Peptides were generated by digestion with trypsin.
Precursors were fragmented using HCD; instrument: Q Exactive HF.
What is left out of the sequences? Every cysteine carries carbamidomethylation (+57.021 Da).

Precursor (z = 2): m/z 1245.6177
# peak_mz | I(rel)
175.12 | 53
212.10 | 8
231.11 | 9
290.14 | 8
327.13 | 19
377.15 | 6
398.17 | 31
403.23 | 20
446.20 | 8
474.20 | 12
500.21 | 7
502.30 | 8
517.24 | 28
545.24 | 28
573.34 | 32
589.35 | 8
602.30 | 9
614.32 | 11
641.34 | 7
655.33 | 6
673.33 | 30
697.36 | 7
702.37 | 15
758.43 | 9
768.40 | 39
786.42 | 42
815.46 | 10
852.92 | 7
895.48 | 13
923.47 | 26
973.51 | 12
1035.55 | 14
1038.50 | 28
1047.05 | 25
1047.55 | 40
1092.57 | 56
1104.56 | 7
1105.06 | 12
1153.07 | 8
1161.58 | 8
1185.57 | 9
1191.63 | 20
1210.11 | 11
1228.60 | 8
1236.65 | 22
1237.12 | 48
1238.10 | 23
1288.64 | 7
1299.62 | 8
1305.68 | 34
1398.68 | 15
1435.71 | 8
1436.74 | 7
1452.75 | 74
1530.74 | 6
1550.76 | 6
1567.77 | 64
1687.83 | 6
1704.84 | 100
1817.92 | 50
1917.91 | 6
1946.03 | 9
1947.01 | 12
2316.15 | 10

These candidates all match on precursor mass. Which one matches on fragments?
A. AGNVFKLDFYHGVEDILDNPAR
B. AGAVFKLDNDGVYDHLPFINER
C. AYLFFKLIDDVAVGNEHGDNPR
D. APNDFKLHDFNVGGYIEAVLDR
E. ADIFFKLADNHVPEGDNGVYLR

It's D: APNDFKLHDFNVGGYIEAVLDR. Series b and y, matched ions: 3 for A, 3 for B, 3 for C, 33 for D and 3 for E.

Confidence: 90%
Interpreted peaks:
* 1704.84 = y15
* 1452.75 = y13
* 1567.77 = y14
* 1092.57 = y10
* 175.12 = y1
* 1817.92 = y16
* 786.42 = b7
* 1047.55 = y18^2+ 13C
* 768.40 = b7-H2O
* 1305.68 = y12
* 573.34 = y5
* 398.17 = b4
* 673.33 = b6
* 545.24 = b5
* 1038.50 = b9
* 517.24 = a5
* 923.47 = b8
* 1047.05 = y18^2+
* 1191.63 = y11
* 403.23 = y3
* 327.13 = internal-PND
* 702.37 = y6
* 1398.68 = b12
* 1035.55 = y9
* 895.48 = a8
* 1105.06 = y19^2+ 13C
* 973.51 = y17^2+
* 474.20 = internal-PNDF
* 1210.11 = y21^2+
* 2316.15 = b21
* 815.46 = y7
* 1185.57 = b10
* 1946.03 = y17
* 1299.62 = b11
* 1435.71 = y13-NH3
* 1153.07 = y20-NH3^2+
* 1161.58 = y20^2+
* 502.30 = y4
* 212.10 = internal-PN
* 290.14 = y2
* 852.92 = y15^2+
* 1104.56 = y19^2+
* 655.33 = b6-H2O
* 1917.91 = b17
* 377.15 = internal-NDF